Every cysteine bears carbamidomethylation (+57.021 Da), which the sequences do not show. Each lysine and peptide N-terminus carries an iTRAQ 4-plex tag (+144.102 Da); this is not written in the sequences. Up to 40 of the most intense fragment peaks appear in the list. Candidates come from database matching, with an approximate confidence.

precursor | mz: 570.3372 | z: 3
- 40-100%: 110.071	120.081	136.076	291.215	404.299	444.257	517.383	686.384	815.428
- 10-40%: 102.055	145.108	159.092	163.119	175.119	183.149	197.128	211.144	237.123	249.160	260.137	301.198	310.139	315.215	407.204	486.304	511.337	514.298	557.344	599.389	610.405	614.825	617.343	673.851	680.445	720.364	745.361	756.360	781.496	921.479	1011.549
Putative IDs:
1. AVEIEELTYIIK: near certain, 99%
Calculated monoisotopic mass: 1707.9902 Da | Error: -0.3 ppm | Share of listed intensity explained: 54% | Backbone bonds with an ion: 10 of 11 | Observed mass: 1707.990 Da | Residues whose order the peaks leave open: A1-V2
Annotation: 291.215 = y1, 404.299 = y2, 136.076 = immonium Y, 815.428 = b6, 444.257 = b3, 686.384 = b5, 517.383 = y3, 557.344 = b4, 145.108 = tag ion, 1011.549 = b8-H2O, 680.445 = y4, 102.055 = immonium E, 315.215 = b2, 781.496 = y5

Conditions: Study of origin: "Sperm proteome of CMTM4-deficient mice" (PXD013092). The sample comes from Mus musculus. Recorded for this sample: material: sperm; itraq mix: Cmtm4 knockout and wild type. Digestion protease: trypsin. Recorded on Q Exactive.